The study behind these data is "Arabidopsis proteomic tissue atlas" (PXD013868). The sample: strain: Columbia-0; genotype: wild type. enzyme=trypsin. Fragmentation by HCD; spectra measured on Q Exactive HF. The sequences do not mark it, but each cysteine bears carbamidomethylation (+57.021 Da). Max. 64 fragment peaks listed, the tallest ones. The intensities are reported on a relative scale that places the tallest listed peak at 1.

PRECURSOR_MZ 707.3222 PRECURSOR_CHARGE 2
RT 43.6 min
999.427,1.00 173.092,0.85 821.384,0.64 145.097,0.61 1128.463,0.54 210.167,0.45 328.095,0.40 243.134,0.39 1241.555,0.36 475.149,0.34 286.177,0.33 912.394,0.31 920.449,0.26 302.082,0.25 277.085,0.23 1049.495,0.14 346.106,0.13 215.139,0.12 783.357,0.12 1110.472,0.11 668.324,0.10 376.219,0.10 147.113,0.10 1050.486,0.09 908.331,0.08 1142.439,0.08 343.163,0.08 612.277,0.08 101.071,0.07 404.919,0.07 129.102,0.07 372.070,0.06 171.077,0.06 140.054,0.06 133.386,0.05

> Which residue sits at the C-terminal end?
Lysine (K)

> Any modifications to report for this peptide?
No modification to report.

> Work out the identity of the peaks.
147.113 = y1 +K, 376.219 = y4 +SAA, 668.324 = y6 +YE, 783.357 = y7 +D, 912.394 = y8 +E, 999.427 = y9 +S, 1128.463 = y10 +E, 1241.555 = y11 +L, 173.092 = b2 +TA, 286.177 = b3 +L, 129.102 = y1-H2O, 612.277 = y11-H2O^2+, 145.097 = a2, 215.139 = internal-LE-CO, 243.134 = internal-LE

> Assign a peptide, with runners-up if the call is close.
TALESEDYESAAK
Assignment confidence: very strong

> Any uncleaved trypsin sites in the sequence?
The peptide contains none.